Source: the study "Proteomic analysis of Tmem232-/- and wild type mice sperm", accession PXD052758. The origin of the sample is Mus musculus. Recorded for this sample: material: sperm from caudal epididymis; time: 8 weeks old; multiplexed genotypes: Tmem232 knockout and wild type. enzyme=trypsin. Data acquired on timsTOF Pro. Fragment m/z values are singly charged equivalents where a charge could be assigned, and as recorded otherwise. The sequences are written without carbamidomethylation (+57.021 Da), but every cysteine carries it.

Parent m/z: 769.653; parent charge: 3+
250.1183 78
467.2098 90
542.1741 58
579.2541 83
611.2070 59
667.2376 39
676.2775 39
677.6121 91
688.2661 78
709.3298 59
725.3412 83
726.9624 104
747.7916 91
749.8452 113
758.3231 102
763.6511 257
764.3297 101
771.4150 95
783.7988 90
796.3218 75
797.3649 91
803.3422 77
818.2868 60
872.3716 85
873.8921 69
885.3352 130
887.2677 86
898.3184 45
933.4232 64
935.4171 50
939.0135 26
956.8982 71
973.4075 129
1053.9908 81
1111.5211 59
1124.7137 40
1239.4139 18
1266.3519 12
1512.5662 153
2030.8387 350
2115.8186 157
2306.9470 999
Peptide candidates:
1) EFSDSHDNAFSHHSYQQDR | 90%
Cleavages seen: 5 of 18
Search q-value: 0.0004
Source protein: Cation channel sperm-associated protein 1 (Catsper1, Q91ZR5)
Position in protein: 74-92
Taxon: Mus musculus
Measured neutral mass: 2305.937 Da
Residues the ladder does not order: E1-F2, S3-D7, N8-F10, S11-H12, H13-S14, Y15-R19
Peak labels: y7++ (467.21); y9++ (579.25); y17+++ (677.61); y5 (709.33); b13-NH3++ (747.79); prec-H2O+++ (763.65); b7 (818.29); y7 (933.42); y17 (2030.84); b18-NH3 (2115.82); prec (2306.95)